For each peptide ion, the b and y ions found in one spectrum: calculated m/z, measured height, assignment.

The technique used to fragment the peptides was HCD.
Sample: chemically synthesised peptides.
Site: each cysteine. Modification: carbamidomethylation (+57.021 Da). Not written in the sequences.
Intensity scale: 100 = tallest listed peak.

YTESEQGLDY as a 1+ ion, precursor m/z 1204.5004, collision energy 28
182.081	4	y1
265.118	25	b2
297.108	30	y2
394.161	31	b3
467.214	10	y4
481.193	31	b4
595.272	100	y5
610.235	50	b5
724.315	14	y6
738.294	67	b6
795.316	62	b7
811.347	16	y7
908.400	47	b8
940.389	7	y8
1023.427	54	b9
1041.437	3	y9

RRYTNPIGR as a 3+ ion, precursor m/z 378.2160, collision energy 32
157.108	10	b2 2+
175.119	65	y1
221.642	26	y4 2+
232.140	31	y2
289.164	4	b4 2+
345.224	36	y3
346.185	41	b5 2+
394.712	23	b6 2+
442.277	100	y4
451.254	10	b7 2+
488.770	23	y8 2+
556.320	14	y5
577.320	12	b4
820.431	7	y7

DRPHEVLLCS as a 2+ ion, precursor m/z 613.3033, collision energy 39
106.050	12	y1
266.081	46	y2
272.135	9	b2
318.148	100	b5 2+
367.683	85	b6 2+
379.165	2	y3
424.225	23	b7 2+
506.247	20	b4
635.290	39	b5
734.358	34	b6
847.442	39	b7
960.526	17	b8

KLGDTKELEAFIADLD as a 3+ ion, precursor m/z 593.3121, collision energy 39
134.045	100	y1
242.186	16	b2
247.129	43	y2
258.145	2	b5 2+
299.208	5	b3
414.235	19	b4
443.256	5	b8 2+
507.777	14	b9 2+
515.282	12	b5
543.295	43	b10 2+
616.830	64	b11 2+
643.377	15	b6
673.372	15	b12 2+
766.404	5	b14 2+
772.420	15	b7
885.504	19	b8
1014.547	20	b9
1085.584	23	b10
1232.652	22	b11

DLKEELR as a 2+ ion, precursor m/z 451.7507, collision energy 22
175.119	4	y1
229.118	7	b2
288.203	20	y2
337.695	60	y5 2+
357.213	2	b3
394.237	100	y6 2+
417.246	8	y3
486.256	3	b4
546.288	38	y4
615.298	10	b5
674.383	22	y5
728.383	1	b6

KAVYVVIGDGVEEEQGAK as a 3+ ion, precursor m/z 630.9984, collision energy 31
147.113	12	y1
200.139	2	b2
218.150	4	y2
275.171	17	y3
299.208	9	b3
330.708	1	b6 2+
387.250	1	b7 2+
403.230	12	y4
415.760	2	b8 2+
445.217	1	y8 2+
462.271	9	b4
532.273	17	y5
561.340	41	b5
616.294	2	y12 2+
660.408	75	b6
661.315	28	y6
773.492	18	b7
790.358	100	y7
830.513	4	b8
889.426	9	y8
945.540	5	b9
946.448	14	y9
1002.562	30	b10
1061.475	8	y10
1101.630	2	b11
1118.496	25	y11
1231.580	4	y12

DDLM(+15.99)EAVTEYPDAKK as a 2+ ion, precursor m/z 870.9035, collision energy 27
147.113	9	y1
231.061	5	b2
275.208	9	y2
344.145	35	b3
346.245	18	y3
461.272	5	y4
491.181	31	b4
558.325	66	y5
620.223	20	b5
625.817	2	y11 2+
691.260	37	b6
699.334	24	y12 2+
721.388	43	y6
755.877	26	y13 2+
790.329	18	b7
813.390	10	y14 2+
850.430	24	y7
891.376	6	b8
951.478	100	y8
1020.419	5	b9
1050.547	61	y9
1121.584	52	y10
1183.482	6	b10
1250.626	44	y11
1397.662	10	y12
1466.599	2	b13

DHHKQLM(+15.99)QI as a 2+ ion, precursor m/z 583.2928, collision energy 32
253.093	100	b2
260.160	23	y2
390.152	27	b3
453.716	21	b7 2+
518.247	21	b4
525.779	29	y8 2+
759.390	22	b6
776.433	31	y6
906.425	17	b7
913.492	37	y7

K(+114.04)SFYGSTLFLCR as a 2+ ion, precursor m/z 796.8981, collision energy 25
175.119	18	y1
330.177	32	b2
335.150	31	y2
448.234	31	y3
477.246	40	b3
595.302	38	y4
640.309	50	b4
809.434	16	y6
953.487	100	y8
998.494	16	b8
1116.551	95	y9
1145.563	16	b9
1258.647	17	b10
1263.619	91	y10
1350.651	36	y11

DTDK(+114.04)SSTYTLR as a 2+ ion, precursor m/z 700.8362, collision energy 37
175.119	16	y1
217.082	7	b2
288.203	4	y2
389.251	10	y3
535.285	5	y8 2+
552.314	11	y4
653.362	15	y5
740.394	44	y6
827.426	100	y7
1069.564	11	y8
1184.591	7	y9